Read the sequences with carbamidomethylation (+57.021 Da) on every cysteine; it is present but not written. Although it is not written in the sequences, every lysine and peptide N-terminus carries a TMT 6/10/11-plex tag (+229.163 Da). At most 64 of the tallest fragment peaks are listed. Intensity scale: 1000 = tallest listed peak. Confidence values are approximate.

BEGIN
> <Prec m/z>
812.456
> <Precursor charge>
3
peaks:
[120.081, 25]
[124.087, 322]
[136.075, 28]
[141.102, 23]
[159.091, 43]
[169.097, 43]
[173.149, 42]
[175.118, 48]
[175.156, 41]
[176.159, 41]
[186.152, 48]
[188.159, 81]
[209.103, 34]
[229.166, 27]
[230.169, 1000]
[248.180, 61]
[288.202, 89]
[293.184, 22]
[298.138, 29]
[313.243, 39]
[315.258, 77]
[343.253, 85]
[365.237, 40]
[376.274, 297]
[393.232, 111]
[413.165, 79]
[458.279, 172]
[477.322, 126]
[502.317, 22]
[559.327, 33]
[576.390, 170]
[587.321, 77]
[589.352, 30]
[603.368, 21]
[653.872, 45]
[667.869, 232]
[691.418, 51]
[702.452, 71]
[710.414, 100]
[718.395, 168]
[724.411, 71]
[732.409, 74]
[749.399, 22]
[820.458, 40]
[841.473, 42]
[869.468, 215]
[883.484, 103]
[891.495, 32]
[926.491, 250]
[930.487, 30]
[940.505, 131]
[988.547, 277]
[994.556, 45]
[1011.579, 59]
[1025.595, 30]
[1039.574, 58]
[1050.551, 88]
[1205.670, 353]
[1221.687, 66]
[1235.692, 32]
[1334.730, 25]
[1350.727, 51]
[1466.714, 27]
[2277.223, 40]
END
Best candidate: no peptide assigned
Observed mass: 2434.346 Da

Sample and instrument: Recorded for this sample: organism: Eulimnogammarus verrucosus; material: whole body; setting: lake littoral, field collected. The proteins had been digested by trypsin. Mass spectrometer: Q Exactive HF. Peaks come from MaxQuant's processed lists, in which most multiply charged fragments are given as 1+.